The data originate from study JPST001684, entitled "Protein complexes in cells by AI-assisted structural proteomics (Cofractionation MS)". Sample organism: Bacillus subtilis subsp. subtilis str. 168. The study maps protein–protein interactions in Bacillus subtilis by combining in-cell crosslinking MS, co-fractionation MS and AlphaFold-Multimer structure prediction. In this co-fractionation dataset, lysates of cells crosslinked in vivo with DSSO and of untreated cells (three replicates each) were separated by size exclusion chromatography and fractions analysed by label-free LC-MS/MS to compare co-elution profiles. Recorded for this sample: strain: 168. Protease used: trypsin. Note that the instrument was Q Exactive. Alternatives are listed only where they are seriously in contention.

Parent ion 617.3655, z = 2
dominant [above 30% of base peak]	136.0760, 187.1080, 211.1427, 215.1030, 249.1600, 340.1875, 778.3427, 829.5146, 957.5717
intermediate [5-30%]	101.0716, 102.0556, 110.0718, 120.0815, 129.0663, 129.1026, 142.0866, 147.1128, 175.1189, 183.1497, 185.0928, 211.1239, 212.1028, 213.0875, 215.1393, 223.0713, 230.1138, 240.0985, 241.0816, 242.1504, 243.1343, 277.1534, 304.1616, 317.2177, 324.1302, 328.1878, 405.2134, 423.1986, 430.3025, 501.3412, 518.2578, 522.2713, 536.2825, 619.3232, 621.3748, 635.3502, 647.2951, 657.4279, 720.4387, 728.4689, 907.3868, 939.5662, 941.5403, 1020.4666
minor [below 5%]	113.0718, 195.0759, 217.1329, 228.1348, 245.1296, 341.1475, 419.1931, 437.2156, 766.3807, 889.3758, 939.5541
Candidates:
1. YIQTAGVALGLK [low, 50%]
2. YIQTAGVALGIK [low, 50%]
I/L variants: identical fragment masses.
Observed mass: 1232.716 Da
Peaks accounted for for the first candidate: 147.11 -> y1, 317.22 -> y3, 430.30 -> y4, 501.34 -> y5, 657.43 -> y7, 728.47 -> y8, 829.51 -> y9, 957.57 -> y10, 277.15 -> b2, 405.21 -> b3, 129.10 -> y1-H2O, 939.57 -> y10-H2O, 249.16 -> a2, 212.10 -> internal TAG-H2O, 228.13 -> internal AGV, 230.11 -> internal TAG, 242.15 -> internal ALG, 101.07 -> imm Q, 136.08 -> imm Y